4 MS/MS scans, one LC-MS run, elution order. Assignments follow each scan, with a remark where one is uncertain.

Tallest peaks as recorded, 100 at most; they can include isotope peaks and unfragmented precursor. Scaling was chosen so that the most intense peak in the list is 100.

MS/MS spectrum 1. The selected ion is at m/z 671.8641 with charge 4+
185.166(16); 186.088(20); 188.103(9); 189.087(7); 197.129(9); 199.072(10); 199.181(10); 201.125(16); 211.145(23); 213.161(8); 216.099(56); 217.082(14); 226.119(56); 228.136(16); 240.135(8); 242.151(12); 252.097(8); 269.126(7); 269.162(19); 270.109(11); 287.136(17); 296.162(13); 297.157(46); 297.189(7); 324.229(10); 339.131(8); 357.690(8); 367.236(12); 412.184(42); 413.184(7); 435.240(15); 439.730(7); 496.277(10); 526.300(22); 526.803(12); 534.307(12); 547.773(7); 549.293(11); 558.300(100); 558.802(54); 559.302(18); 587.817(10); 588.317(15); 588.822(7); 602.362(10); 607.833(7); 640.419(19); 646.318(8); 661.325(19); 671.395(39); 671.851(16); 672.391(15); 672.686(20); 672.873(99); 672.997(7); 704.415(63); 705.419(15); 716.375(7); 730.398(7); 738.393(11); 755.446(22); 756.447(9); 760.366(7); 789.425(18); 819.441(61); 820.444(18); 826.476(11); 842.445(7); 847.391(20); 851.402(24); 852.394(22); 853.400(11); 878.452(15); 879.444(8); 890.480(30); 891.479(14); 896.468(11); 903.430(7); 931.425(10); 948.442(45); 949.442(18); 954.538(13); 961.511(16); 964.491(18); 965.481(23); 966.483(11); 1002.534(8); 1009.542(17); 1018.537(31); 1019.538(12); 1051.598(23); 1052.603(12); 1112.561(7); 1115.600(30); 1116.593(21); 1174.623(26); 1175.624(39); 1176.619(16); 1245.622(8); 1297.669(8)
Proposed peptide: NAKQYHVGTLILVGADNVKGNEVSR picked at isotope +2
Confidence: toss-up
Other possibilities: N(deam)AKQYHVGTLILVGADNVKGNEVSR picked at isotope +1 - long shot
The 1 Da shift has two readings: isotope or deamidation.
Fragment assignments (top candidate): 186.088 (b2); 297.157 (b3-NH3); 661.325 (y6); 789.425 (y7); 1002.534 (y9); 1245.622 (y12)

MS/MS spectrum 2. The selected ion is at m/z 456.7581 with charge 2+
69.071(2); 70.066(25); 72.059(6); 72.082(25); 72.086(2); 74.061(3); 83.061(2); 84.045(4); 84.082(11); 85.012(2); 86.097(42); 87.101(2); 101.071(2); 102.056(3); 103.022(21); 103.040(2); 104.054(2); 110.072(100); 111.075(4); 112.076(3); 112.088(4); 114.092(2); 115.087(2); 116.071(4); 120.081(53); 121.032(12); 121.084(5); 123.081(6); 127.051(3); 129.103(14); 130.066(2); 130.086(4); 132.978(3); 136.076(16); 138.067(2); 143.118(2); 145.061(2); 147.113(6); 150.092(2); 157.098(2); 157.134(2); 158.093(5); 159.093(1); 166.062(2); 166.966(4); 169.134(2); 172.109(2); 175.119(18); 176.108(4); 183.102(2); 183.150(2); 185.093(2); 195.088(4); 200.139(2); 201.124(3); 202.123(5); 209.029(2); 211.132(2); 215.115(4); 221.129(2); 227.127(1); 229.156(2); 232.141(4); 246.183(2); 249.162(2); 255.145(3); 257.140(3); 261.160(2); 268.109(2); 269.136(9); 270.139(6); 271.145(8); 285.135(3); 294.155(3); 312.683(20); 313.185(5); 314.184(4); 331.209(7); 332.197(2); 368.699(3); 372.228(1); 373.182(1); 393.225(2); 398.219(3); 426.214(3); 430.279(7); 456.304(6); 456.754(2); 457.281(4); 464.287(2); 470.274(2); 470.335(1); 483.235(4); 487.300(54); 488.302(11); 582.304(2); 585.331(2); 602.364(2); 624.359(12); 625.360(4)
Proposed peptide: (fo)-IFHGVVGR
Confidence: very likely
Other possibilities: none found
Formula: C42H65N13O10 | Error: +4.3 ppm
Fragment assignments: 72.082 (immonium V); 86.097 (immonium L/I); 87.101 (immonium L/I M+1); 110.072 (immonium H); 111.075 (immonium H M+1); 112.088 (immonium R-NH3); 114.092 (a1); 120.081 (immonium F); 121.084 (immonium F M+1); 129.103 (internal-GV-CO); 157.098 (internal-GV); 158.093 (y1-NH3); 175.119 (y1); 195.088 (internal-HG); 215.115 (y2-NH3); 232.141 (y2); 257.140 (internal-FH-CO); 261.160 (a2); 271.145 (b2-H2O); 285.135 (internal-FH); 294.155 (internal-HGV); 312.683 (y6^2); 313.185 (y6^2 M+1); 314.184 (y3-NH3); 331.209 (y3); 393.225 (internal-HGVV); 398.219 (a3); 426.214 (b3); 430.279 (y4); 456.754 (precursor^2); 470.274 (y5-NH3); 483.235 (b4); 487.300 (y5); 488.302 (y5 M+1); 582.304 (b5); 624.359 (y6); 625.360 (y6 M+1)

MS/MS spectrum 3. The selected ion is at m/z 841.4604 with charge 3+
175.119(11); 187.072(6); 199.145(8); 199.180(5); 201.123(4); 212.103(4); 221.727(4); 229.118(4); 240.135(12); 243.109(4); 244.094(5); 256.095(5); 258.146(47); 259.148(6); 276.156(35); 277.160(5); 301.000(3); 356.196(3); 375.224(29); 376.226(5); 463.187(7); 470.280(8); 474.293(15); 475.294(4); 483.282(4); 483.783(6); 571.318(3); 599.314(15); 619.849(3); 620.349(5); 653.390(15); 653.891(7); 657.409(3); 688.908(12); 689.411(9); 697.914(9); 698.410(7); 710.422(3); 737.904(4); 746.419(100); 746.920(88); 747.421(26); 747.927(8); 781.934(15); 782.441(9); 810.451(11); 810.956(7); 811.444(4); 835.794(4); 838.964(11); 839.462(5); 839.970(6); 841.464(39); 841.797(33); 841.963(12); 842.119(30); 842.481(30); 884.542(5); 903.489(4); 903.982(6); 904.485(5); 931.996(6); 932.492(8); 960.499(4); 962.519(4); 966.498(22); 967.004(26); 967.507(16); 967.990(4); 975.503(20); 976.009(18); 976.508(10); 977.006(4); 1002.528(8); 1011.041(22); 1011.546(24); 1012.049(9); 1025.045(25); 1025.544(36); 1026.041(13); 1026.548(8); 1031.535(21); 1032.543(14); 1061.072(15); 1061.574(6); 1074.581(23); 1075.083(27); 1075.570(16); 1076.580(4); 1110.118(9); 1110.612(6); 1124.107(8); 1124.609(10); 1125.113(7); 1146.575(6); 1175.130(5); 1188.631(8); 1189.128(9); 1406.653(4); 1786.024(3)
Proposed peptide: RALEEPIRQIVAN(deam)AGGEGSVVVEK
Confidence: near certain
Other possibilities: none found
Formula: C108H184N32O37 | Error: +3.7 ppm
Fragment assignments: 187.072 (internal-AN(deam)); 199.145 (internal-VV); 201.123 (internal-VE-CO); 229.118 (internal-VE); 244.094 (internal-N(deam)AG); 258.146 (y2-H2O); 259.148 (y2-H2O M+1); 276.156 (y2); 277.160 (y2 M+1); 375.224 (y3); 376.226 (y3 M+1); 470.280 (b4); 474.293 (y4); 475.294 (y4 M+1); 483.282 (b8^2); 571.318 (a5); 599.314 (b5); 653.390 (b11^2); 653.891 (b11^2 M+1); 688.908 (b12^2); 689.411 (b12^2 M+1); 737.904 (b13-NH3^2); 746.419 (b13^2); 746.920 (b13^2 M+1); 747.421 (b13^2 M+2); 747.927 (b13^2 M+3); 781.934 (b14^2); 782.441 (b14^2 M+1); 810.451 (b15^2); 810.956 (b15^2 M+1); 835.794 (precursor-NH3^3); 838.964 (b16^2); 839.462 (b16^2 M+1); 839.970 (b16^2 M+2); 841.464 (precursor^3); 841.797 (precursor^3 M+1); 903.489 (y9); 904.485 (y9 M+1); 931.996 (b18^2); 932.492 (b18^2 M+1); 960.499 (y10); 962.519 (y19^2); 966.498 (b19-H2O^2); 967.004 (b19-H2O^2 M+1); 967.507 (b19-H2O^2 M+2); 975.503 (b19^2); 976.009 (b19^2 M+1); 976.508 (b19^2 M+2); 977.006 (b19^2 M+3); 1025.045 (b20^2); 1025.544 (b20^2 M+1); 1026.041 (b20^2 M+2); 1026.548 (b20^2 M+3); 1031.535 (y11); 1032.543 (y11 M+1); 1074.581 (b21^2); 1075.083 (b21^2 M+1); 1124.107 (b22^2); 1124.609 (b22^2 M+1); 1125.113 (b22^2 M+2); 1146.575 (y12); 1175.130 (y23-NH3^2); 1188.631 (b23^2); 1189.128 (b23^2 M+1)

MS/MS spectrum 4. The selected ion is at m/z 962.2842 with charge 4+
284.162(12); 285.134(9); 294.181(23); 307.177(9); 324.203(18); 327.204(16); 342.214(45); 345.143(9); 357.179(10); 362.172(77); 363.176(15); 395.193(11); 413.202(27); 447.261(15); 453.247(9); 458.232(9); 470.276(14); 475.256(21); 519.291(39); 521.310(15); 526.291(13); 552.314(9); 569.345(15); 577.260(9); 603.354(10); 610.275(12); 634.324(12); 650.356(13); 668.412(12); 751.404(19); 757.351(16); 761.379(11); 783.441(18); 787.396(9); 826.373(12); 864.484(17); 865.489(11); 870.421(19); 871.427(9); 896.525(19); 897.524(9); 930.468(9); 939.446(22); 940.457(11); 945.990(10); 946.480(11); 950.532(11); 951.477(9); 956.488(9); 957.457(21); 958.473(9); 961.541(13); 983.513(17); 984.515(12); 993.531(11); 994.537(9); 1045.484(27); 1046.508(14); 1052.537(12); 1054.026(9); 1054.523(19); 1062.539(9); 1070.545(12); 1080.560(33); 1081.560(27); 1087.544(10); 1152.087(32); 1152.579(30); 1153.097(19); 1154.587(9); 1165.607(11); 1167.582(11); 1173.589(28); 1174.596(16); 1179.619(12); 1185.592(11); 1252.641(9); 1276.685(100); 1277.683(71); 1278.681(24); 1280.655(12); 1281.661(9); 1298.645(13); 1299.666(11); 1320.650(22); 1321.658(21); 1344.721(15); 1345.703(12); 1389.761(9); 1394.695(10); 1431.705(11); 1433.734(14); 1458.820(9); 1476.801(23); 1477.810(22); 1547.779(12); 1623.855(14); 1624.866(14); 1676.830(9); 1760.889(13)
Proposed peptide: NKVQVVDLKFVDLIGTWQHFSIPVSELTENLFK picked at isotope +2
Confidence: likely
Other possibilities: NKVQVVDLKFVDLIGTWQ(deam)HFSIPVSELTENLFK picked at isotope +1 - long shot
The 1 Da shift has two readings: isotope or deamidation.
Fragment assignments (top candidate): 284.162 (internal-PVS); 294.181 (y2); 324.203 (b3-H2O); 327.204 (internal-VQV); 342.214 (b3); 345.143 (internal-TEN); 357.179 (internal-ENL); 362.172 (internal-FVD); 363.176 (internal-FVD M+1); 413.202 (internal-PVSE); 453.247 (b4-NH3); 470.276 (b4); 475.256 (internal-FVDL); 521.310 (y4); 526.291 (internal-PVSEL); 552.314 (b5-NH3); 569.345 (b5); 650.356 (y5); 668.412 (b6); 751.404 (y6); 783.441 (b7); 864.484 (y7); 865.489 (y7 M+1); 896.525 (b8); 897.524 (b8 M+1); 983.513 (y25^3); 993.531 (y8); 994.537 (y8 M+1); 1062.539 (y9-H2O); 1080.560 (y9); 1081.560 (y9 M+1); 1173.589 (y20^2); 1179.619 (y10); 1276.685 (y11); 1277.683 (y11 M+1); 1278.681 (y11 M+2); 1389.761 (y12); 1476.801 (y13); 1477.810 (y13 M+1); 1623.855 (y14); 1624.866 (y14 M+1); 1760.889 (y15)

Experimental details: The origin of the sample is Nitrospira moscoviensis. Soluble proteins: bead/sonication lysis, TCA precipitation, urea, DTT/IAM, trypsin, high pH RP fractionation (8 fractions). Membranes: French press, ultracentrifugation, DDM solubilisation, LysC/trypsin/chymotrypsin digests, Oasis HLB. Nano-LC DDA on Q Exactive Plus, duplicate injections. Sample conditions: strain: M-1; genome: NZ_CP011801.1; material: cells; medium: NOB mineral salts medium with nitrite; setting: membrane bioreactor, steady state; extract: membrane protein fraction (DDM solubilised). Digested with trypsin.